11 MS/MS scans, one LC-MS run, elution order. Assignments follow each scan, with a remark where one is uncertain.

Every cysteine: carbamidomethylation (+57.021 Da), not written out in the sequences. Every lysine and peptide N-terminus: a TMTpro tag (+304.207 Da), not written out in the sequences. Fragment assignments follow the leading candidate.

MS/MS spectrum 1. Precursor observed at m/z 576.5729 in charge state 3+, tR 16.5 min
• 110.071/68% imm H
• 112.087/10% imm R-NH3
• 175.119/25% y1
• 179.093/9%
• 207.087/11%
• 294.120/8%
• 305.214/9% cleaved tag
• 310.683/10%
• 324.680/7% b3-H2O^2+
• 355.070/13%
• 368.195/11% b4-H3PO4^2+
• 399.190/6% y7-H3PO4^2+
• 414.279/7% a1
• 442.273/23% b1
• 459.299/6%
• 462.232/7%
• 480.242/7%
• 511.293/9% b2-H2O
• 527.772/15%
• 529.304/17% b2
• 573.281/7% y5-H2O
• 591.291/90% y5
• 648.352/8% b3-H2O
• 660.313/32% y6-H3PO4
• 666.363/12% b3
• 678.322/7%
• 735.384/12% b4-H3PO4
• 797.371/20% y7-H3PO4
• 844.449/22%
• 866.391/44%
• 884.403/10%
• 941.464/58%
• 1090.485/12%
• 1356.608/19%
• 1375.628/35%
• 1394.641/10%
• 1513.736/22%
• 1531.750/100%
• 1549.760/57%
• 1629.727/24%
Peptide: HSHS(ph)HS(ph)PMSTR
Est. probability: 55%
Runners-up: HS(ph)HSHS(ph)PMSTR - 40%
The peaks do not settle the modification site.
Species: Rattus norvegicus | Measured neutral mass: 1726.697 Da

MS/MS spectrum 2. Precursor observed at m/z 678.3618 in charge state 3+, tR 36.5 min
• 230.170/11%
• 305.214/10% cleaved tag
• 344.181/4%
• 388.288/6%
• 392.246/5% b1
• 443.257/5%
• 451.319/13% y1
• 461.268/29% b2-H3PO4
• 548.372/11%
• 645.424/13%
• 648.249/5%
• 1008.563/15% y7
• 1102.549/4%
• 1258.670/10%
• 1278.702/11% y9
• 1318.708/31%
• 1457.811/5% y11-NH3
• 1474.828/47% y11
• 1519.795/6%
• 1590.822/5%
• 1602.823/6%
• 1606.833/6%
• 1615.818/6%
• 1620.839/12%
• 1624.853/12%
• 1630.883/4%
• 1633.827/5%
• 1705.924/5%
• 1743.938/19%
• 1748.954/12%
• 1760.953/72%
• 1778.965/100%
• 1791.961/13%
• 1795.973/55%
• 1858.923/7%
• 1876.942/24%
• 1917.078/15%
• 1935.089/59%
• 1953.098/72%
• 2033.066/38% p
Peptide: SS(ph)PVNRPSSATNK
Est. probability: 90%
Modified residues: phosphorylation on S2 | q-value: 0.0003 | Species: Rattus norvegicus | Measured neutral mass: 2032.064 Da

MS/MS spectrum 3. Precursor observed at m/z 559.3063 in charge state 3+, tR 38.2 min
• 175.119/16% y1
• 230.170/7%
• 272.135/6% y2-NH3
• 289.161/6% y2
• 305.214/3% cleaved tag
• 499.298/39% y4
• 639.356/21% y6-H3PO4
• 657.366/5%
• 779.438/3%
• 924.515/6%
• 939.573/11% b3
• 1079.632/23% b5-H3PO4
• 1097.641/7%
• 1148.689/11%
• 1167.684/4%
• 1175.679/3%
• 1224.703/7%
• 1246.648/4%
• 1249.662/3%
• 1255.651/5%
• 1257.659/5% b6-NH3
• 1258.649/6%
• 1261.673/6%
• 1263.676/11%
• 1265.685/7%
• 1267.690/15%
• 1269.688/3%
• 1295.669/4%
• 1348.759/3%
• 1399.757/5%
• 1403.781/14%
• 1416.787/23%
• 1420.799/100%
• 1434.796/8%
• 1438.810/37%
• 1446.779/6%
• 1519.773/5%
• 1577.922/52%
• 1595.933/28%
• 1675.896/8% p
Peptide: SKDAS(ph)PINR
Est. probability: 98%
Modified residues: phosphorylation on S5 | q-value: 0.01 | Measured neutral mass: 1674.897 Da

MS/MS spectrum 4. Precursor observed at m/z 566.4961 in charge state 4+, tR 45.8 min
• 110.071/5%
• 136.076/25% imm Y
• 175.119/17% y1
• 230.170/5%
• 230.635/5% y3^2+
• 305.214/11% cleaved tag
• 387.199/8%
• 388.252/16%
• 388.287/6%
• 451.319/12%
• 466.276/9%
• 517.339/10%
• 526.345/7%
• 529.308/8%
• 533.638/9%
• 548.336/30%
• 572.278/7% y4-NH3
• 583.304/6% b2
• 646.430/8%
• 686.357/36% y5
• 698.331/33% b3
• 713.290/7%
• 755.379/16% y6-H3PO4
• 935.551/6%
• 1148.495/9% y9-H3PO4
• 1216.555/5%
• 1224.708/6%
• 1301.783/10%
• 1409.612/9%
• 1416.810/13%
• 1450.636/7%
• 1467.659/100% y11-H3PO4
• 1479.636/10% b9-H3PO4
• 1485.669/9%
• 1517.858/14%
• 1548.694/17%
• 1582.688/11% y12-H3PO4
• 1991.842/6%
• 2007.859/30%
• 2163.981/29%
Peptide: YDDYRDYDS(ph)PERER
Est. probability: 99%
Modified residues: phosphorylation on S9 | Species: Rattus norvegicus | Measured neutral mass: 2261.955 Da

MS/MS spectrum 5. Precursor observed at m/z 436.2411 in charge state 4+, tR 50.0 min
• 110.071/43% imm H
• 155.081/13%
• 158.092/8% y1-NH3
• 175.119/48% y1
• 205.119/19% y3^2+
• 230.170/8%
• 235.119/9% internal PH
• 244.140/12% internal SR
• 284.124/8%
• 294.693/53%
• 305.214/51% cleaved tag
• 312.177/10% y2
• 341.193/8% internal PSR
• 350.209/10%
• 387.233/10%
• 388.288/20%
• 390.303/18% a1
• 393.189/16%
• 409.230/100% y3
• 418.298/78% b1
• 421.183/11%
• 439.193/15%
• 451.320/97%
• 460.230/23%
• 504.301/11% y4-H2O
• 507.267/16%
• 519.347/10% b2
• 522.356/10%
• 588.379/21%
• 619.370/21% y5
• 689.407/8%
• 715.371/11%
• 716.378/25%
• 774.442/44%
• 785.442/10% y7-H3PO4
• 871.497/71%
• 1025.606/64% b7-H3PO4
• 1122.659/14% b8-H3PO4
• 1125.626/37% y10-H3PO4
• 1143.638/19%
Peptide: LTPSRPS(ph)PLPHR
Est. probability: 85%
Runners-up: LTPS(ph)RPSPLPHR - 10%
The peaks do not settle the modification site.
Modified residues: phosphorylation on S7 | Species: Rattus norvegicus | Measured neutral mass: 1740.935 Da

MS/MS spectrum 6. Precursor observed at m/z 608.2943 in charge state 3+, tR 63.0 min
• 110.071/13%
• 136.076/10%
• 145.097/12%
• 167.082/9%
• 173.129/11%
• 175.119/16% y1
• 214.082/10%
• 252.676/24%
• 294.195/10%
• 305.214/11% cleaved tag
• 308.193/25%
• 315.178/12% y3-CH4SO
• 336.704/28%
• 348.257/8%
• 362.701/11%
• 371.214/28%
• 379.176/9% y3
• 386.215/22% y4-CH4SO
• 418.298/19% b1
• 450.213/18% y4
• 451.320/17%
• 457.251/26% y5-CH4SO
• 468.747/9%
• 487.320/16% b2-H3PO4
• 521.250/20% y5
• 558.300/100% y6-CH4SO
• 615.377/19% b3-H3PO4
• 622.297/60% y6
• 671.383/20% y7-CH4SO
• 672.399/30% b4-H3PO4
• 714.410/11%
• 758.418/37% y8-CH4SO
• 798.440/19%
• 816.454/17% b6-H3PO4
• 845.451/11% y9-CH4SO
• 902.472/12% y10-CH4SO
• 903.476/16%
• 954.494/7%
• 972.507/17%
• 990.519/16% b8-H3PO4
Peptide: LS(ph)QGSGSSITAAGM(ox)R
Est. probability: 99%
Modified residues: phosphorylation on S2 and oxidation on M14 | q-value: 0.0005 | Species: Rattus norvegicus | Measured neutral mass: 1821.861 Da

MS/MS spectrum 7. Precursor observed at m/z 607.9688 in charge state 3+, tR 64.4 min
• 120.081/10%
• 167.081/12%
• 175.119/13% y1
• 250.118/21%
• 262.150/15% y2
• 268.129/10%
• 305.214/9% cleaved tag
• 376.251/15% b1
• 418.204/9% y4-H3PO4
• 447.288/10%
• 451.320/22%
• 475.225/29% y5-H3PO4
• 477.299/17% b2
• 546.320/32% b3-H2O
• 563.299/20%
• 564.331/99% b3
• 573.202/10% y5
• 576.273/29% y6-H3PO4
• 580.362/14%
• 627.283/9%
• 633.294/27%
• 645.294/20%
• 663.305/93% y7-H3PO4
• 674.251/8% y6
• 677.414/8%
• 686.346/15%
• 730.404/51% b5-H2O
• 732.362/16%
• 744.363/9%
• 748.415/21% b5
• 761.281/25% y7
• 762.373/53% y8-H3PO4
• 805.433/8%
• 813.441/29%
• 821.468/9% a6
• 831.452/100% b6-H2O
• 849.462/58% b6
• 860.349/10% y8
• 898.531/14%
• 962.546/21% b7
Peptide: ATSPSTLVSTGSS(ph)SR
Est. probability: 70%
Runners-up: ATSPSTLVSTGS(ph)SSR - 20%; ATSPSTLVSTGSSS(ph)R - 5%
The peaks do not settle the modification site.
Species: Rattus norvegicus | Measured neutral mass: 1820.885 Da

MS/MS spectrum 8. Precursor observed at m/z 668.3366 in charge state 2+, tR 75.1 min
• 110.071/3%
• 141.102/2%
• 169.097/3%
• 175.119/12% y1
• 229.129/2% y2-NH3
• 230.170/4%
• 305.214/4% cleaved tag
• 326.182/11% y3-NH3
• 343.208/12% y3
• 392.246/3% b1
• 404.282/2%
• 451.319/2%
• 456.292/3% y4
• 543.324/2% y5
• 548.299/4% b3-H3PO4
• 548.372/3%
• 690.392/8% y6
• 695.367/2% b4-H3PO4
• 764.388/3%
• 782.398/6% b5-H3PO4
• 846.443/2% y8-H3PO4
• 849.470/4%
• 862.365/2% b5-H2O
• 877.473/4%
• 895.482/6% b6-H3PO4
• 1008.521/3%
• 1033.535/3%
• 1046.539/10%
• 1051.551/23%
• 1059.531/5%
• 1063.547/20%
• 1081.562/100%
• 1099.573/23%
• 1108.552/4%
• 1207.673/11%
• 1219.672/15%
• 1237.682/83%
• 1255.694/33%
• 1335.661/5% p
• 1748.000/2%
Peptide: SSS(ph)FSLPAR
Est. probability: 60%
Runners-up: SS(ph)SFSLPAR - 35%
The peaks do not settle the modification site.
Measured neutral mass: 1334.659 Da

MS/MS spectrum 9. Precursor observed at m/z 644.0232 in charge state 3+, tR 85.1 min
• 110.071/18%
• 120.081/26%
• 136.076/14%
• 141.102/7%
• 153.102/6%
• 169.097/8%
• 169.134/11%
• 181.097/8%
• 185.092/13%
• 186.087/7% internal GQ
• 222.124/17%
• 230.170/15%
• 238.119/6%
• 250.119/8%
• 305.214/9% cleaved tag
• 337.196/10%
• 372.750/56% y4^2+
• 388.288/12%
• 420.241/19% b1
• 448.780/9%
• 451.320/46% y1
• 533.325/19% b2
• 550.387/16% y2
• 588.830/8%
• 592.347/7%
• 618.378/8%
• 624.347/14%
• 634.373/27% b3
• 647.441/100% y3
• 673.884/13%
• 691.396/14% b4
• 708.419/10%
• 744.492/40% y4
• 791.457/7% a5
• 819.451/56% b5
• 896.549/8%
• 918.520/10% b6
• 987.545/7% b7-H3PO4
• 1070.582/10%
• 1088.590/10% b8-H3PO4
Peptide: DLTGQVS(ph)TPPVK
Est. probability: 80%
Runners-up: DLTGQVST(ph)PPVK - 20%
The peaks do not settle the modification site.
Species: Rattus norvegicus | Measured neutral mass: 1929.048 Da

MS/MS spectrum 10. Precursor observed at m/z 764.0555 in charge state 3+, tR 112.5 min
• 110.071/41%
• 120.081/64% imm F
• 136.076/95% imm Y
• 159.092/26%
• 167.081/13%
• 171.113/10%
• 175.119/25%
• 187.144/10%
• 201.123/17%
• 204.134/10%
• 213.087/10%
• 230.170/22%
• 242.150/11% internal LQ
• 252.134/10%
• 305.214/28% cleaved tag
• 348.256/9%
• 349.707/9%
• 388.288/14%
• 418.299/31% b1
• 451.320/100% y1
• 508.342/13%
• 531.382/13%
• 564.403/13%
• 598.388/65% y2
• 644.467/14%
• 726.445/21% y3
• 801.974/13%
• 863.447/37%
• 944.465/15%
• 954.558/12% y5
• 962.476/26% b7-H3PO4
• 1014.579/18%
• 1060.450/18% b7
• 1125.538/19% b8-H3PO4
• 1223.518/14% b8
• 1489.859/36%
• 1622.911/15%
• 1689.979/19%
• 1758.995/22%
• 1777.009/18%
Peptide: LSS(ph)TDDGYIDLQFK
Est. probability: 45%
Runners-up: LS(ph)STDDGYIDLQFK - 35%; LSST(ph)DDGYIDLQFK - 20%
The peaks do not settle the modification site.
Species: Rattus norvegicus | Measured neutral mass: 2289.145 Da

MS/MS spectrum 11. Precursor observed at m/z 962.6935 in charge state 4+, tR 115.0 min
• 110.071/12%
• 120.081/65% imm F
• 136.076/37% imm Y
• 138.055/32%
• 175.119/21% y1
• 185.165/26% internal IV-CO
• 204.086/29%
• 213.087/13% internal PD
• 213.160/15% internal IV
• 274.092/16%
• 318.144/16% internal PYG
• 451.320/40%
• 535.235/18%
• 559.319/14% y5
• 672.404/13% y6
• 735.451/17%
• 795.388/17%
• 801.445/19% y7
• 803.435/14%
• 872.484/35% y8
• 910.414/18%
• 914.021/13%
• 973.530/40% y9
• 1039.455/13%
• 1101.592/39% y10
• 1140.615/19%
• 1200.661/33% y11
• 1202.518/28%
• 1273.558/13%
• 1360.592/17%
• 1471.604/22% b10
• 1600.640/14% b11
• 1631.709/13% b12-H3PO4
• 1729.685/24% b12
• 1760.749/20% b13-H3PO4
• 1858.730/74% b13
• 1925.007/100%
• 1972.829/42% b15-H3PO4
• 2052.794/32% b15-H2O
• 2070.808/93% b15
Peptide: S(ph)QGPRDTDDDEEEPDPYGFIVQTAEIAEIAR
Est. probability: 45%
Runners-up: SQGPRDT(ph)DDDEEEPDPYGFIVQTAEIAEIAR - 45%
The peaks do not settle the modification site.
Measured neutral mass: 3846.745 Da

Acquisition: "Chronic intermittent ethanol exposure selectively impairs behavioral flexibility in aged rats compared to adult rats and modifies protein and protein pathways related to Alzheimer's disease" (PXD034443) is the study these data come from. The biological material was derived from Rattus norvegicus. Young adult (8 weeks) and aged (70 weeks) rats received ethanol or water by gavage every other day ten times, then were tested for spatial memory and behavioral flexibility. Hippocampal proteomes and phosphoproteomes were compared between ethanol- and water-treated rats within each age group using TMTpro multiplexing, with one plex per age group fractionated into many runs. The sample: material: hippocampus; time: young adult (8 weeks old at start); extract: phosphopeptide enrichment; tmt mix: ethanol gavage and water gavage rats; fraction: 3. The protein sample was treated with trypsin for digestion. Instrument = Q Exactive HF.